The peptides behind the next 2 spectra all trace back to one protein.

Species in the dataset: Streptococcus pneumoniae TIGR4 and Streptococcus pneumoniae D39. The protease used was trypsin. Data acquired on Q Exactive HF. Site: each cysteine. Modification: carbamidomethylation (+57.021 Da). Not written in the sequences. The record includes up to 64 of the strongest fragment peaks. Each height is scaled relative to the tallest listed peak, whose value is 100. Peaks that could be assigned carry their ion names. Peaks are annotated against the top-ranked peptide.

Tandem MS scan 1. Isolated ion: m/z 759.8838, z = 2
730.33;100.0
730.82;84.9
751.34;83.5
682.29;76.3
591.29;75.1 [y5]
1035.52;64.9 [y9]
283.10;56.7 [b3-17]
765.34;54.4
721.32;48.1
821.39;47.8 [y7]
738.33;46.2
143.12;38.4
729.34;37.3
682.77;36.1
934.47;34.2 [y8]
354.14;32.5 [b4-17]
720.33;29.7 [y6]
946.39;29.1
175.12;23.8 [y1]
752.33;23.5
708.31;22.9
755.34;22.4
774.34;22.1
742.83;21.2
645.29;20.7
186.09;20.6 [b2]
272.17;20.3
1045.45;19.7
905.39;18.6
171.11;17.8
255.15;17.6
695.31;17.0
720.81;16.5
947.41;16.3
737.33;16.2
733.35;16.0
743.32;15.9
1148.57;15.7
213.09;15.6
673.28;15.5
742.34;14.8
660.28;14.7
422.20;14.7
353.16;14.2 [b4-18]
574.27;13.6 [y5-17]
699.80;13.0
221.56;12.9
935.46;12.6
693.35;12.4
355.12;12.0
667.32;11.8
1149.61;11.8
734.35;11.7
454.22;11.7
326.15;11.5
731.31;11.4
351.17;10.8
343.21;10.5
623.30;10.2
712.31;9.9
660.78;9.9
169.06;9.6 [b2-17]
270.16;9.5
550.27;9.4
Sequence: QGNALTITEPSMTR - 99%

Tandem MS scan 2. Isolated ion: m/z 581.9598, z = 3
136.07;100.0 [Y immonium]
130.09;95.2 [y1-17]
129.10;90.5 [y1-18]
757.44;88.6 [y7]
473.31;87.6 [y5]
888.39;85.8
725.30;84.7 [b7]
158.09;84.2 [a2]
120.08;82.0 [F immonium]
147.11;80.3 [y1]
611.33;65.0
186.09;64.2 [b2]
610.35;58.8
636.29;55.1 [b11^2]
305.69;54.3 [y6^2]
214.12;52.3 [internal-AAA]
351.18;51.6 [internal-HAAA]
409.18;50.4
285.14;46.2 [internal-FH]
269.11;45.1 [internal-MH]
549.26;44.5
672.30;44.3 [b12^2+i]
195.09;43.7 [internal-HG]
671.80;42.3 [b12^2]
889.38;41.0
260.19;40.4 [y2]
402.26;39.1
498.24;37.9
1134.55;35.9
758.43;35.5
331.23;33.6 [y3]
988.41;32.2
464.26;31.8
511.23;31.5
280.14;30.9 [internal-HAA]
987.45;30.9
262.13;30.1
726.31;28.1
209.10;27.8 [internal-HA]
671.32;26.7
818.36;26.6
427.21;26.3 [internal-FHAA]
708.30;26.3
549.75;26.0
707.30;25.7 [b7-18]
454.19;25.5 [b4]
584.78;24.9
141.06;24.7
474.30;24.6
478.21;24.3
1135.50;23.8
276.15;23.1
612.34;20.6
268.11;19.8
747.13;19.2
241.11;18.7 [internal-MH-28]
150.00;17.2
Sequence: NAMHGVDYVFHAAALK - 99%

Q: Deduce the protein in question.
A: UDP-glucose 4-epimerase (cap4J, A0A0H2UNF8, Streptococcus pneumoniae).

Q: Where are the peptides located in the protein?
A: NAMHGVDYVFHAAALK (77-92), QGNALTITEPSMTR (192-205).

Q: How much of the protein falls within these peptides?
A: Covered residues: 30/351 (9%).